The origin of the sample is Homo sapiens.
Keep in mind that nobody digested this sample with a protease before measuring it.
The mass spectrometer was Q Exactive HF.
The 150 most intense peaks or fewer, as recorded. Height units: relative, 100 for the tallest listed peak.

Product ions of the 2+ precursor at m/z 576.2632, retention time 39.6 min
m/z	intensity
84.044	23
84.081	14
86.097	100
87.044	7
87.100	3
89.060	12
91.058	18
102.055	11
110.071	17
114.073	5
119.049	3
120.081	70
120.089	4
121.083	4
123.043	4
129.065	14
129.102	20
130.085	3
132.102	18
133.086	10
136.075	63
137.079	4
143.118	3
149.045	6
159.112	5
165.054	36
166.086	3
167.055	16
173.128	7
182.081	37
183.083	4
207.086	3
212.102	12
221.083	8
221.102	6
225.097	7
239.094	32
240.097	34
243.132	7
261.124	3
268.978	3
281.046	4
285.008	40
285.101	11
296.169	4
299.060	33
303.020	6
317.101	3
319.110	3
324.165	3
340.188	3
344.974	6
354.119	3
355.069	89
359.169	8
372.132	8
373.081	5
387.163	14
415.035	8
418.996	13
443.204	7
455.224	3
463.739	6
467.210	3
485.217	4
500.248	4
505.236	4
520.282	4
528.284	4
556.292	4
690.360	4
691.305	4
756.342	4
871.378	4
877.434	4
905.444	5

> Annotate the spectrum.
182.081 y1
505.236 y4
240.097 b2
387.163 b3
500.248 b4
871.378 b7
84.044 a1
212.102 a2
359.169 a3
324.165 int HSV
354.119 int M(+15.99)HS-H2O
372.132 int M(+15.99)HS
485.217 int LM(+15.99)HS
86.097 imm. L/I
110.071 imm. H
120.081 imm. F
136.075 imm. Y
87.100 imm. L/I iso1
121.083 imm. F iso1
137.079 imm. Y iso1
183.083 y1 iso1

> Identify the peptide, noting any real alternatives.
(-17.03)-QQFLM(+15.99)HSVY, probability 99%

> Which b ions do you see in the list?
b2, b3, b4 and b7.

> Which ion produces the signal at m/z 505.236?
The peak at m/z 505.236 is assigned to y4, which represents the last 4 residues (HSVY), charge 1+.

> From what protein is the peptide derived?
BMP-2-inducible protein kinase (BMP2K, Q9NSY1), residues 516 to 524.